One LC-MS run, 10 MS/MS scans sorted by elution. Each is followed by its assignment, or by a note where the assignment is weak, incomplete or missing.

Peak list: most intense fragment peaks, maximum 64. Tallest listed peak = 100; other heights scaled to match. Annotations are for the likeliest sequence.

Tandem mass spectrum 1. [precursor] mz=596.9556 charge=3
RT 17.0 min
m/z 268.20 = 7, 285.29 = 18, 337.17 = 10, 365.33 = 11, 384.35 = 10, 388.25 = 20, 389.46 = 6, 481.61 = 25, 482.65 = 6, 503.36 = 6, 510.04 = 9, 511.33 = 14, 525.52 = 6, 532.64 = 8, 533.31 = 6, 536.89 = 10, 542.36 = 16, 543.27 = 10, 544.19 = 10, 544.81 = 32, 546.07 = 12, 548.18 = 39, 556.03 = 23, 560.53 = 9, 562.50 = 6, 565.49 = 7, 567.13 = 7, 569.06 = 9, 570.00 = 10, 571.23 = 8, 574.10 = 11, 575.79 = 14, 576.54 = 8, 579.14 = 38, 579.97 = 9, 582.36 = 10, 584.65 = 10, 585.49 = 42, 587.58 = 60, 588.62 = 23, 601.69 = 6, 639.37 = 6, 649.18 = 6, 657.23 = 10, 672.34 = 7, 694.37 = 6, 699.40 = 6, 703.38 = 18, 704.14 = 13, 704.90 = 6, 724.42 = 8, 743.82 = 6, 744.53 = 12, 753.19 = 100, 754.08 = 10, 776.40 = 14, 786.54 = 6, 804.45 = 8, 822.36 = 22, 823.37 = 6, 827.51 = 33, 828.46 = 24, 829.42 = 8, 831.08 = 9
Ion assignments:
b2: 285.29
b3: 384.35
y10++: 481.61
y11++: 546.07
y15+++: 548.18
b5: 699.40
y13++: 703.38
y14++: 753.19
y8: 776.40
Putative peptide: FHVE[+57.0215]EEGKGKDASGNK
Confidence in the match: 35%
Also possible: FHVEE[+57.0215]EGKGKDASGNK - 20%; FHVEEEGK[+57.0215]GKDASGNK - 10%
Too few site-determining ions to place the modification firmly.

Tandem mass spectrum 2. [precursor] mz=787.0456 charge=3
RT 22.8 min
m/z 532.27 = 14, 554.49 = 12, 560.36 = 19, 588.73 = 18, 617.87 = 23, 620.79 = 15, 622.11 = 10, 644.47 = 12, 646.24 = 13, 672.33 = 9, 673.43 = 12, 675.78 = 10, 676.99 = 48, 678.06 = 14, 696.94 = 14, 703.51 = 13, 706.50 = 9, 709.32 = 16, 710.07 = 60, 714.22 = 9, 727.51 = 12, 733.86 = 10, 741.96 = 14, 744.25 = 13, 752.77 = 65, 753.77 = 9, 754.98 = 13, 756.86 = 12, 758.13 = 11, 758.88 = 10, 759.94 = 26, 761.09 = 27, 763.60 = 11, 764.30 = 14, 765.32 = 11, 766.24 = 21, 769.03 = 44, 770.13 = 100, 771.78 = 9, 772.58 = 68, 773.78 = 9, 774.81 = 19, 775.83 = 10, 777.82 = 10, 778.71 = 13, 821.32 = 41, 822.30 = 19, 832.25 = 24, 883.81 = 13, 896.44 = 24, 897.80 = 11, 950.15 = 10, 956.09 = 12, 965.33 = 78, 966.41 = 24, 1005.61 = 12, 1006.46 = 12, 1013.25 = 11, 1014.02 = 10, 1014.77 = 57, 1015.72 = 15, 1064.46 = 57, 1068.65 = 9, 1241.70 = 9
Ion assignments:
y11++: 560.36
b10++: 620.79
y12++: 646.24
y18+++ or b11++: 676.99
y19+++: 710.07
y7: 764.30
b13++: 770.13
y8: 821.32
y8 13C: 822.30
y15++: 832.25
y16++: 896.44
y17++: 965.33
b18++: 1013.25
y18++: 1014.77
y19++: 1064.46
b9: 1068.65
Putative peptide: TMVVHEKQDD[+57.0215]LGKGGNEESTK
Confidence in the match: 25%
Also possible: TMVVHEKQD[+57.0215]DLGKGGNEESTK - 15%; TMVVHEKQDDLGK[+57.0215]GGNEESTK - 15%; TMVVHEK[+57.0215]QDDLGKGGNEESTK - 15%
Too few site-determining ions to place the modification firmly.

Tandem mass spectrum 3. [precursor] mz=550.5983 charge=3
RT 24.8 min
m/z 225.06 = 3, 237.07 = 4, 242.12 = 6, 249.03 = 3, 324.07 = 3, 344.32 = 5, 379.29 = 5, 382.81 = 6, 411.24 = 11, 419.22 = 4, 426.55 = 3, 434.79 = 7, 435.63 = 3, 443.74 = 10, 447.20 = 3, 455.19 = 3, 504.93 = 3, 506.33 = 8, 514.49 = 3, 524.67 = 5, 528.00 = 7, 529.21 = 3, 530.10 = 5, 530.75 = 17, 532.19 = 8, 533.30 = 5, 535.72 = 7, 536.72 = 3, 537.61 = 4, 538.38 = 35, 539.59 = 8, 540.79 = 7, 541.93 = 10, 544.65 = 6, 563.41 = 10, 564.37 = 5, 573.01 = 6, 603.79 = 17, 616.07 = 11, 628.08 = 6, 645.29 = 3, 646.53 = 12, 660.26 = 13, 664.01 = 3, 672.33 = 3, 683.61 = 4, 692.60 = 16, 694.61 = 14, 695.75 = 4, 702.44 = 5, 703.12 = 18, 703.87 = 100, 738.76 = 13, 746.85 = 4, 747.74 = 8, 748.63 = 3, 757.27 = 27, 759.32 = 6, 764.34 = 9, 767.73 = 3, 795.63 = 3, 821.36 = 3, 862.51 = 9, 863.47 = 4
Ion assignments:
y7++: 443.74
y4: 506.33
y5: 563.41
y5 13C: 564.37
b10++: 646.53
y11++: 692.60
b11++: 703.12
b12++: 738.76
y12++ or y6: 757.27
b6: 764.34
Putative peptide: HEERPDEH[+57.0215]GFIAR
Confidence in the match: 75%

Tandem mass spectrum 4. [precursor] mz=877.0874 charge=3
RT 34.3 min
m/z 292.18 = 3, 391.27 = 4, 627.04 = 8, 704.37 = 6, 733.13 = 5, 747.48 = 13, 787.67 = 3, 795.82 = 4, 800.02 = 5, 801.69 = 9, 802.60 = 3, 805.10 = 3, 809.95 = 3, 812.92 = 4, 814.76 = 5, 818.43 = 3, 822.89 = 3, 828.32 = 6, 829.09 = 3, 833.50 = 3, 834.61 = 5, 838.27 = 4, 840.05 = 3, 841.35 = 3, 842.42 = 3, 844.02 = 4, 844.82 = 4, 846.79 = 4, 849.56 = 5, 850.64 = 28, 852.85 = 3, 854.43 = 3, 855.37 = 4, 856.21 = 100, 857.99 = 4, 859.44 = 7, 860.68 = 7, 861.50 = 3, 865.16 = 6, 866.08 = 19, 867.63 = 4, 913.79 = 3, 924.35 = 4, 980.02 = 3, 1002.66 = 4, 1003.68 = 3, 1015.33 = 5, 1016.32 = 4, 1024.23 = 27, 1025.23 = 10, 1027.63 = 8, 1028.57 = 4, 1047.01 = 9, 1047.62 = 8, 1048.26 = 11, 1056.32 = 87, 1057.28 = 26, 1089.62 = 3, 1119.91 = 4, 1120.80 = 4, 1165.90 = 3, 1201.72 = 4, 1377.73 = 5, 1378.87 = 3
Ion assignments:
b3: 391.27
y10++: 627.04
y12++: 733.13
y18+++: 747.48
y19+++: 801.69
b7-H2O: 855.37
y7: 924.35
b8: 1002.66
b8 13C: 1003.68
y17-H2O++: 1047.01
y17++: 1056.32
y19++: 1201.72
b11: 1377.73
b11 13C: 1378.87
Putative peptide: LNYKPQEEYPDLSKHNNH[+57.0215]M[+15.9949]AK
Confidence in the match: 20%
Also possible: LNYKPQEEYPDLSK[+57.0215]HNNHM[+15.9949]AK - 10%; LNYKPQEEYPDLSKH[+57.0215]NNHM[+15.9949]AK - 10%
Too few site-determining ions to place the modification firmly.

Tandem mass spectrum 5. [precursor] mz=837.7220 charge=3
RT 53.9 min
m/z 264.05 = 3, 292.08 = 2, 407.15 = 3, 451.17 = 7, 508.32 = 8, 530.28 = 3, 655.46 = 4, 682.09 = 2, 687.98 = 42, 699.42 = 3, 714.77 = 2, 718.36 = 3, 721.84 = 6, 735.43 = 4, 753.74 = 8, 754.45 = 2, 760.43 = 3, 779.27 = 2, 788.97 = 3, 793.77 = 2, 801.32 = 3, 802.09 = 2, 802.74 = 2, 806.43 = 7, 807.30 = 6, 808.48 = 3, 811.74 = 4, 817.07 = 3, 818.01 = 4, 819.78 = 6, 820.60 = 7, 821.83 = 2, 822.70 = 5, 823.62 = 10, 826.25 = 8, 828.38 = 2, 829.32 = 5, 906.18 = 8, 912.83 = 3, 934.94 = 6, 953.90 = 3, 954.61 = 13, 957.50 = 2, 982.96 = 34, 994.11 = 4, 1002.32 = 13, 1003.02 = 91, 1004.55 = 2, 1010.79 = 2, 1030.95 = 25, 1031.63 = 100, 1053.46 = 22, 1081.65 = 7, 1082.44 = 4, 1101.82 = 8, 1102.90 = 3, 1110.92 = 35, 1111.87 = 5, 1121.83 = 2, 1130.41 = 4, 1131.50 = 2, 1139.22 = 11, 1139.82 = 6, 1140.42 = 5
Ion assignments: no assignments
Putative peptide: no reliable match

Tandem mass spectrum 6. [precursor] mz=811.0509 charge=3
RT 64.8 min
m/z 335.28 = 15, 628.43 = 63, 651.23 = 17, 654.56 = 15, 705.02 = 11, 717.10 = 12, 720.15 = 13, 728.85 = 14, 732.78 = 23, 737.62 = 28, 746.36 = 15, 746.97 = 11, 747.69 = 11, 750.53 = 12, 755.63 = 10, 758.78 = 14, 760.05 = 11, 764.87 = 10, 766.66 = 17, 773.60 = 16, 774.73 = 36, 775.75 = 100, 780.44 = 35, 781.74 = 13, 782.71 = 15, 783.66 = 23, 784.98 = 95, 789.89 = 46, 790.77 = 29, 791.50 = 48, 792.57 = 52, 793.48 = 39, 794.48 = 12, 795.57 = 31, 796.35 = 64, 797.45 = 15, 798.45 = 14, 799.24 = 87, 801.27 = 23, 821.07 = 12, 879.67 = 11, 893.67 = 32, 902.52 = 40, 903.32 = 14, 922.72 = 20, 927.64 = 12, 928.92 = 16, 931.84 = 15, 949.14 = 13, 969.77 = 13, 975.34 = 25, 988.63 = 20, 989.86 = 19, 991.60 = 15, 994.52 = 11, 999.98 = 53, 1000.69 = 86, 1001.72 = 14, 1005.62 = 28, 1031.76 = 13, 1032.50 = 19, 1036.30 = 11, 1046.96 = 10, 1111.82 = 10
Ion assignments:
y6: 628.43
b12++ or y13-H2O++: 654.56
b13++: 705.02
y14++: 728.85
b14++: 755.63
y7: 791.50
b15++: 821.07
b16-H2O++: 893.67
b16++: 902.52
y9-H2O: 1005.62
b19++: 1036.30
Putative peptide: K[+57.0215]DLYANNVMSGGTTMYPGIADR
Confidence in the match: 15%
Also possible: KD[+57.0215]LYANNVMSGGTTMYPGIADR - 10%; [+57.0215]-KDLYANNVMSGGTTMYPGIADR - 10%
Too few site-determining ions to place the modification firmly.

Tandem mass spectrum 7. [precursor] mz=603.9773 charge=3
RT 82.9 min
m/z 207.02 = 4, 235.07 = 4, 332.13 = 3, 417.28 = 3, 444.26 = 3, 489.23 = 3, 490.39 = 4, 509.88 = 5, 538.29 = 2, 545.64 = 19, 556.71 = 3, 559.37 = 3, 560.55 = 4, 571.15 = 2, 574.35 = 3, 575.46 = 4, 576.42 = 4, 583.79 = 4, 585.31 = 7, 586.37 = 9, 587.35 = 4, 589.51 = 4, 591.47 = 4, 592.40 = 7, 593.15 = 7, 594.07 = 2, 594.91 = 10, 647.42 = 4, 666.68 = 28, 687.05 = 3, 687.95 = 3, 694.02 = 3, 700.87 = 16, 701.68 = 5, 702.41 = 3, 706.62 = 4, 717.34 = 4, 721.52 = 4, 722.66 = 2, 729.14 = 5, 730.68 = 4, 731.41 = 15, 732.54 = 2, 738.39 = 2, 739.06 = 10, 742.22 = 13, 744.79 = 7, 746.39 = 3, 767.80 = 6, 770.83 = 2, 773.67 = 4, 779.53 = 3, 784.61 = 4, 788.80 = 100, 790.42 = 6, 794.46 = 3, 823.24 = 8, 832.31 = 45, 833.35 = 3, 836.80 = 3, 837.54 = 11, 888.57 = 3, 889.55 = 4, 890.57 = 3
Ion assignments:
b2: 235.07
y10++: 545.64
y12++: 666.68
y14++: 788.80
y15-H2O++ or y15-NH3++: 823.24
y15++: 832.31
Putative peptide: FSN[+0.9840]EEIAMATVTALRR
Confidence in the match: 80%

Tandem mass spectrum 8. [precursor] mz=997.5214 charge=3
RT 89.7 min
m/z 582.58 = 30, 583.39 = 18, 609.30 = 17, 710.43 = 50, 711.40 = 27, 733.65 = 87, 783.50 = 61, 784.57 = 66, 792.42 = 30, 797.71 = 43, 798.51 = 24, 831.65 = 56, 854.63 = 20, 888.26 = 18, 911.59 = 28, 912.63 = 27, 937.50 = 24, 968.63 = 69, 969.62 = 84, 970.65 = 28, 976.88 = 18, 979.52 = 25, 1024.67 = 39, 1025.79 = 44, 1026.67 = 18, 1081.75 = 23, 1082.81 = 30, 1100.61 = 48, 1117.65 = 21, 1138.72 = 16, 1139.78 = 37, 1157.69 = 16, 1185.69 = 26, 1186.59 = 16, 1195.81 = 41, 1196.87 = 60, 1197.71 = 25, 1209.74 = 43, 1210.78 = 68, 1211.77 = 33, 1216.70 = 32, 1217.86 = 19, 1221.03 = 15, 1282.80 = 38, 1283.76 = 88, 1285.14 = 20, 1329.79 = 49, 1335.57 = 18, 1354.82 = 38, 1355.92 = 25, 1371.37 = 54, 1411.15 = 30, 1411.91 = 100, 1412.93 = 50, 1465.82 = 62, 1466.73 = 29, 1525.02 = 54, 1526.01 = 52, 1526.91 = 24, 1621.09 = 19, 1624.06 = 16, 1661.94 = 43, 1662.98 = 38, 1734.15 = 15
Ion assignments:
y8: 710.43
y8 13C: 711.40
y15++: 733.65
b8: 792.42
y17++: 831.65
y18++: 888.26
y10: 937.50
b11: 1117.65
y24++: 1185.69
b12: 1216.70
b12 13C: 1217.86
y25++: 1221.03
b13: 1329.79
y27++: 1335.57
y15: 1465.82
y15 13C: 1466.73
y17: 1661.94
y17 13C: 1662.98
Putative peptide: HIADLAGNPDLVLPVPAFNVINGGSHAGN[-17.0265]K
Confidence in the match: 20%
Also possible: HIADLAGNPDLVLPVPAFN[-17.0265]VINGGSHAGNK - 10%; HIADLAGNPDLVLPVPAFNVIN[-17.0265]GGSHAGNK - 5%
Too few site-determining ions to place the modification firmly.

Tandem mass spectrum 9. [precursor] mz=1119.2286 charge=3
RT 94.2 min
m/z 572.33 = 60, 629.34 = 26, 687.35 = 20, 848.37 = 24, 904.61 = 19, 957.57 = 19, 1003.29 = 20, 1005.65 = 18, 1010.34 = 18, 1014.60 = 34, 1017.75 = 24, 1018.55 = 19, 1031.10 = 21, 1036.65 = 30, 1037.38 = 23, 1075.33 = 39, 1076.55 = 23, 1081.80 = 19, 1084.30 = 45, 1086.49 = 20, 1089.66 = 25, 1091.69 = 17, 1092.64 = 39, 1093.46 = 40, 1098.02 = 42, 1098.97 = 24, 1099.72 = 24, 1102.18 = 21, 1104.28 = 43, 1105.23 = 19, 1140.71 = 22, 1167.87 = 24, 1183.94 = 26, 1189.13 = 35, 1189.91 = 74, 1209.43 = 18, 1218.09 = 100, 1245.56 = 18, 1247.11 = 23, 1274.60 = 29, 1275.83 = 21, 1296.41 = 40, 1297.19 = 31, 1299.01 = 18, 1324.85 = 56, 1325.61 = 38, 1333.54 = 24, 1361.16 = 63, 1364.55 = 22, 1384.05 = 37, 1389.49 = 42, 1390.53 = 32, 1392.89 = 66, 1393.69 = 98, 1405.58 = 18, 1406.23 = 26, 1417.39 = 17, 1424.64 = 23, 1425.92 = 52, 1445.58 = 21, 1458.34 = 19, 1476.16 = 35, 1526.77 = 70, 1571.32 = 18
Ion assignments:
y6: 572.33
y7: 687.35
b7-H2O or b15++: 848.37
y10: 957.57
b17++: 1005.65
y28+++: 1017.75
y20++: 1081.80
y11: 1086.49
y22++: 1189.13
y23++: 1245.56
y24++: 1296.41
y25++: 1361.16
b24++: 1392.89
y26++: 1424.64
Putative peptide: [+57.0215]-TFTTQETITNAETAKEWFLEAAKDPSAVAK
Confidence in the match: 20%
Also possible: TFTTQE[+57.0215]TITNAETAKEWFLEAAKDPSAVAK - 5%
Too few site-determining ions to place the modification firmly.

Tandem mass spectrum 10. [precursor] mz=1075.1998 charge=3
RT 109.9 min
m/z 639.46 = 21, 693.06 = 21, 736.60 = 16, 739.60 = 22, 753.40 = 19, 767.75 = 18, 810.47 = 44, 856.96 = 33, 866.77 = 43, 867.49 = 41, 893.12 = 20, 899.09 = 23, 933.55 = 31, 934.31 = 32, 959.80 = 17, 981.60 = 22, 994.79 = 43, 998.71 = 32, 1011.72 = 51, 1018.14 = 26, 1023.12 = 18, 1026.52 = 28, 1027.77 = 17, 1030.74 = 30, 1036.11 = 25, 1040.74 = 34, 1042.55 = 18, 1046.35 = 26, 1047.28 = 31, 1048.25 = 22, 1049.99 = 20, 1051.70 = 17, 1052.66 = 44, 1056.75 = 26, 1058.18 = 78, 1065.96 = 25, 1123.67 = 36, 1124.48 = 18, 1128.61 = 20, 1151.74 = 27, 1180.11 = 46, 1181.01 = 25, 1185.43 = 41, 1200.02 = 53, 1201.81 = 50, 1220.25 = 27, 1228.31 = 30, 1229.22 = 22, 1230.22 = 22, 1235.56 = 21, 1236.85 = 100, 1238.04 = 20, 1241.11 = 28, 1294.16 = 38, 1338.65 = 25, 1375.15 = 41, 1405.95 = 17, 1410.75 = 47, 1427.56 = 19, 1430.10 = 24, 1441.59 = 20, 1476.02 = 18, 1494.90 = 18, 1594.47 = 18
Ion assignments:
y5: 639.46
y11++: 693.06
y6: 767.75
b7: 810.47
y7: 866.77
y8: 994.79
b19++: 1051.70
b24++: 1375.15
b26++: 1476.02
Putative peptide: [+57.0215]-THTQDAVPLTLGQEFSGYVQQVQYAMVR
Confidence in the match: 30%

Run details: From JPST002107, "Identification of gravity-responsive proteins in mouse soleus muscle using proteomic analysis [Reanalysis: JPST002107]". The biological source of the sample is Mus musculus. Sample conditions: strain: C57BL/6J; material: soleus muscle; treatment: hypergravity. The digestion used trypsin. Tandem mass spectra were obtained on LTQ Orbitrap Elite. Fragment tolerance: 0.5 m/z.